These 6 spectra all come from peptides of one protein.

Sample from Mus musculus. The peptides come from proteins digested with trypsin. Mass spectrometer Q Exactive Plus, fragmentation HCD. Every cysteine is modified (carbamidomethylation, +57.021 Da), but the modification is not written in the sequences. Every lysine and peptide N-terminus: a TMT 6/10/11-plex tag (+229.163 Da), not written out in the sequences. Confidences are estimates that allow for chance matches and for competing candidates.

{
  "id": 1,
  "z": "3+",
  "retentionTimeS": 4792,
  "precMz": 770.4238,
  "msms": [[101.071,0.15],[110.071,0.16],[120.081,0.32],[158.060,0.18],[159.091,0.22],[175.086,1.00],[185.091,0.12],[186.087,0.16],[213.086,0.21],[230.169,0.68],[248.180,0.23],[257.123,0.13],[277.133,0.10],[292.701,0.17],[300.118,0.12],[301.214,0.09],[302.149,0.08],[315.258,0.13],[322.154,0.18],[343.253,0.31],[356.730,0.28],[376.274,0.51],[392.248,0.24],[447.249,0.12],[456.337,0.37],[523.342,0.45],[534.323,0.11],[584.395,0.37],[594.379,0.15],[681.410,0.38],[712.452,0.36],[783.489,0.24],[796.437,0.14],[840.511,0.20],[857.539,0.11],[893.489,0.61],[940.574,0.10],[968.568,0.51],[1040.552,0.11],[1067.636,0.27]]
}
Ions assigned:
- Imm-Q, 101.071
- Imm-F, 120.081
- Imm-W, 159.091
- tag ion, 230.169
- internal QAG, 257.123
- internal PDS, 300.118
- a1+, 315.258
- b1+, 343.253
- y1+, 376.274
- b2+, 456.337
- b3+, 584.395
- b4+, 712.452
- b5+, 783.489
- b6+, 840.511
- a7+, 940.574
- b7+, 968.568
- b8+, 1067.636
Ranking: {"IIQQAGQVWFPDSAYK": "99%"}

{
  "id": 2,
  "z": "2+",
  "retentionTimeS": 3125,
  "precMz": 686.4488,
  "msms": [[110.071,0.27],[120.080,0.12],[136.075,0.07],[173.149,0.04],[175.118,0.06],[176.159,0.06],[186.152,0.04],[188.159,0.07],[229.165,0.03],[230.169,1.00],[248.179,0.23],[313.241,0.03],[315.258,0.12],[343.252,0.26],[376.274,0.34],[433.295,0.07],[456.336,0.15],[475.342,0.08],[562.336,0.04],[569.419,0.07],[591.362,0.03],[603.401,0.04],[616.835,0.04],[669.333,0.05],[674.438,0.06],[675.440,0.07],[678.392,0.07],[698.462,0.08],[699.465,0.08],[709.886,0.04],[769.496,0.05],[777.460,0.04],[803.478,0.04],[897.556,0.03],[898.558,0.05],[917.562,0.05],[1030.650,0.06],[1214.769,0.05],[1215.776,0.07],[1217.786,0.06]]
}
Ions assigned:
- tag ion, 230.169
- a1+, 315.258
- b1+, 343.252
- y1+, 376.274
- b2+, 456.336
- y2+, 475.342
- b3+, 569.419
- y3+, 603.401
- y4+, 674.438
- b4+, 698.462
- b5+, 769.496
- y5+, 803.478
- b6+, 897.556
- y6-H2O+, 898.558
Ranking: {"LLLEAQVK": "99%"}

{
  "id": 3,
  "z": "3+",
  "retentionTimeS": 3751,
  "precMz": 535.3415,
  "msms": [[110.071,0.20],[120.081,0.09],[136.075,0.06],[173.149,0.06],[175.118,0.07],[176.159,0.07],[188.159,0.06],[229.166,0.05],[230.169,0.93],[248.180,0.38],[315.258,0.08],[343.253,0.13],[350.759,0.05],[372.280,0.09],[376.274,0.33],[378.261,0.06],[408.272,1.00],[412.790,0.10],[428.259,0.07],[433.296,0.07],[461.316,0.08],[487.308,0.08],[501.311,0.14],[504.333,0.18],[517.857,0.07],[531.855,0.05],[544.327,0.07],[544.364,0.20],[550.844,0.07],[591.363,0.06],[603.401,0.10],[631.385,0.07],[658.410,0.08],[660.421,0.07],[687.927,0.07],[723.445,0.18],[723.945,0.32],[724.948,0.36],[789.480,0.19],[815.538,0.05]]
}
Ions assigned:
- tag ion, 230.169
- a1+, 315.258
- b1+, 343.253
- b2++, 350.759
- y1+, 376.274
- b3++, 408.272
- y2-NH3+, 487.308
- b4++, 501.311
- y2+, 504.333
- b5++, 550.844
- y3+, 603.401
- y6++, 631.385
- y4+, 789.480
- b3+, 815.538
Ranking: {"LKDWVQK": "99%"}

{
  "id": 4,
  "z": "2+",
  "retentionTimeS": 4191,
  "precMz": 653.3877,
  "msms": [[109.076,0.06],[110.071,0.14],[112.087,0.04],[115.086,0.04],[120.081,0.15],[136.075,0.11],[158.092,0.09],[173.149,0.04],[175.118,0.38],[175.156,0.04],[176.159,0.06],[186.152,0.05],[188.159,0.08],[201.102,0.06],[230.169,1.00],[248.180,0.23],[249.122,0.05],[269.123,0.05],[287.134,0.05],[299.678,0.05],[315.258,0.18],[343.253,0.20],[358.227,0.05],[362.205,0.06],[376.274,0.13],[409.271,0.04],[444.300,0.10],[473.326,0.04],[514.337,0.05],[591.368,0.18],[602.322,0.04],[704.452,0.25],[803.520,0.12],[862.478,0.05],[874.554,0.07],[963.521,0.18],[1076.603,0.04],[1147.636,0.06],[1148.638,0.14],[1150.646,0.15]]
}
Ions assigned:
- Imm-R-NH3, 112.087
- Imm-F, 120.081
- y1-NH3+, 158.092
- y1+, 175.118
- tag ion, 230.169
- internal TF, 249.122
- y2-NH3+, 287.134
- a1+, 315.258
- b1+, 343.253
- internal TFL, 362.205
- b2+, 444.300
- b3+, 591.368
- y5+, 602.322
- b4+, 704.452
- b5+, 803.520
- y7+, 862.478
- b6+, 874.554
- y8+, 963.521
Ranking: {"ITFLVAQER": "99%"}

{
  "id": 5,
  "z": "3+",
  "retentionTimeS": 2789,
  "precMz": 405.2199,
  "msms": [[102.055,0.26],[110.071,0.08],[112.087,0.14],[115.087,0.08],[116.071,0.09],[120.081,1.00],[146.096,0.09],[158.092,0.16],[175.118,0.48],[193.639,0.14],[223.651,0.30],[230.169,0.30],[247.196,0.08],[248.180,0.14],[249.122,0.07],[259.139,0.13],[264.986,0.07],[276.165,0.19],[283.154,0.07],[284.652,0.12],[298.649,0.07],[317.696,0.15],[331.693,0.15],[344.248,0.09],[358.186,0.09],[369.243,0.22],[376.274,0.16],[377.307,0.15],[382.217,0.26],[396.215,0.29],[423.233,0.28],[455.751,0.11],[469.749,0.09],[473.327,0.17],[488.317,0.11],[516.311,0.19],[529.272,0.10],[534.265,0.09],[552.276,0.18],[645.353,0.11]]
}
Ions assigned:
- Imm-E, 102.055
- Imm-R-NH3, 112.087
- Imm-F, 120.081
- y1-NH3+, 158.092
- y1+, 175.118
- b1++, 193.639
- tag ion, 230.169
- internal FT, 249.122
- y2-NH3+, 259.139
- y2+, 276.165
- b3++, 331.693
- b4++, 396.215
- y3+, 423.233
- b5++, 469.749
- b2-NH3+, 516.311
- y4-H2O+, 534.265
- y4+, 552.276
- b3-NH3+, 645.353
Ranking: {"RFEEFTR": "99%"}

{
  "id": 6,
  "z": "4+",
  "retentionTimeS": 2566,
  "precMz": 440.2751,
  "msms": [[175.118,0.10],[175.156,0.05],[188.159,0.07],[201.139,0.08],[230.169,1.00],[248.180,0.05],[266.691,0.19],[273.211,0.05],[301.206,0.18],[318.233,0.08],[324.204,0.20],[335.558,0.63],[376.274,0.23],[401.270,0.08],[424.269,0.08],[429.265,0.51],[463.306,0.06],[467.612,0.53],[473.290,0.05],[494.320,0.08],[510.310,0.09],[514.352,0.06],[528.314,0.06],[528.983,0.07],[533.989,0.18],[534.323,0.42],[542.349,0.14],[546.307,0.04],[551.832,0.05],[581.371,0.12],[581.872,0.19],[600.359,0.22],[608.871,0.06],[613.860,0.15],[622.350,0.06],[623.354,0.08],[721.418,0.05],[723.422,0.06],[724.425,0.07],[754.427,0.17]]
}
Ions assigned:
- tag ion, 230.169
- y2++, 266.691
- a1+, 273.211
- b1+, 301.206
- y3++, 324.204
- y4+++, 335.558
- y1+, 376.274
- a2+, 401.270
- b2+, 429.265
- internal DK, 473.290
- y4-NH3++, 494.320
- a3+, 514.352
- b3+, 542.349
- y5-NH3++, 551.832
- y6-NH3++, 600.359
- y6++, 608.871
- b7++, 613.860
- b5+, 754.427
Ranking: {"AQLPDKDRK": "99%"}

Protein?
Acetyl-CoA carboxylase 2 (Acacb, E9Q4Z2).